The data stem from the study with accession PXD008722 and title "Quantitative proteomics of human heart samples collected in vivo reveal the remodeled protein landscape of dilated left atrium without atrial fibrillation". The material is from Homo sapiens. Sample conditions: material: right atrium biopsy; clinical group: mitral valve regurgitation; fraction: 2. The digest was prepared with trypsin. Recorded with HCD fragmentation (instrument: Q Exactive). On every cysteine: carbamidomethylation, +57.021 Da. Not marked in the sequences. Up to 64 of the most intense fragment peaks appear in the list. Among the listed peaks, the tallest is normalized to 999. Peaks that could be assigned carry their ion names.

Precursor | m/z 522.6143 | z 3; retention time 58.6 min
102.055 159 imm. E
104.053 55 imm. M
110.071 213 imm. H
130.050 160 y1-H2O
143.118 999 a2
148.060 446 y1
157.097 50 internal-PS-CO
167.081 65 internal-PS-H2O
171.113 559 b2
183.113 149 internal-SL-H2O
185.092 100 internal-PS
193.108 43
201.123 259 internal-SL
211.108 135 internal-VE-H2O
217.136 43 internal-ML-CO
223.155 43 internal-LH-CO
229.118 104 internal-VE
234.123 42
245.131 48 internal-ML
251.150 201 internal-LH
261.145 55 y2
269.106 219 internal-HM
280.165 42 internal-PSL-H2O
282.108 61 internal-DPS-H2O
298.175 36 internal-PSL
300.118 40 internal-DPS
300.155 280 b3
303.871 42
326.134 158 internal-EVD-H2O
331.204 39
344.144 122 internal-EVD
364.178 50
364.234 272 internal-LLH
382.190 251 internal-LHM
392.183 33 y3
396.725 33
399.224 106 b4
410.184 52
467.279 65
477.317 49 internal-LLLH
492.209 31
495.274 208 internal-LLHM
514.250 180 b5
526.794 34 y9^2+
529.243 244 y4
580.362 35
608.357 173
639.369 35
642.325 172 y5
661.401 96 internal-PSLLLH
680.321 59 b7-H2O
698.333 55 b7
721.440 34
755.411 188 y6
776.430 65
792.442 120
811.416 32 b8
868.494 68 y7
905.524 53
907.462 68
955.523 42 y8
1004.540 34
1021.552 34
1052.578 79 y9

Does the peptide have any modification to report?
No, none to report.

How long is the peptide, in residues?
Length: 14 residues.

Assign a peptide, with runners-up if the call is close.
{"AVEVDPSLLLHMLE": "99%"}